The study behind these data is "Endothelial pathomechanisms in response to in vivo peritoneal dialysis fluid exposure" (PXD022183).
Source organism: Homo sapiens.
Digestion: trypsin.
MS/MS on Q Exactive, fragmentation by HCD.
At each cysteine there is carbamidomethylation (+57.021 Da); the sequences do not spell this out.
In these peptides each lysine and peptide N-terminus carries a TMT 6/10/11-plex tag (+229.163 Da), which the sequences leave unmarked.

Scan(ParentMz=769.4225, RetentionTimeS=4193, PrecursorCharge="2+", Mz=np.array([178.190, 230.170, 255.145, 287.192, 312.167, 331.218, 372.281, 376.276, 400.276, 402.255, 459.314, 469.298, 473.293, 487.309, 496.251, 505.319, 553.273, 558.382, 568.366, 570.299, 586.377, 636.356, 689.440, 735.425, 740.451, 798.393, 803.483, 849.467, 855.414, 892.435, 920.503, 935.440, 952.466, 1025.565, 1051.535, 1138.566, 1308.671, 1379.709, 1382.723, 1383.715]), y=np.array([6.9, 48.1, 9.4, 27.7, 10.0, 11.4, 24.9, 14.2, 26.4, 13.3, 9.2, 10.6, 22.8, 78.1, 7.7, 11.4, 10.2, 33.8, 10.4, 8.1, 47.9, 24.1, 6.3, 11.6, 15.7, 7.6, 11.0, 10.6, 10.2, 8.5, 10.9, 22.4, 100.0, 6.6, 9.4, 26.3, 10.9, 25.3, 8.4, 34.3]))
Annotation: 570.299 -> y6 | 798.393 -> y8 | 855.414 -> y9 | 952.466 -> y10 | 1051.535 -> y11 | 1138.566 -> y12 | 287.192 -> b1 | 400.276 -> b2 | 487.309 -> b3 | 586.377 -> b4 | 740.451 -> b6 | 1025.565 -> b9 | 255.145 -> y2-NH3 | 312.167 -> y3-NH3 | 496.251 -> y5-NH3 | 553.273 -> y6-NH3 | 935.440 -> y10-NH3 | 469.298 -> b3-H2O | 568.366 -> b4-H2O | 372.281 -> a2 | 459.314 -> a3 | 558.382 -> a4 | 230.170 -> intact tag
Shortlist:
* GISVPGPMGPSGPR (prob. 0.99)
Modifications: only the fixed ones
Precursor mass error: +1.2 ppm
Explained intensity: 70%
Bond coverage: 8 of 13
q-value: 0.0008
From protein: Collagen alpha-1(I) chain (COL1A1, P02452)
Neutral mass: 1536.830 Da
Residues the ladder does not order: P7-M8, P10-R14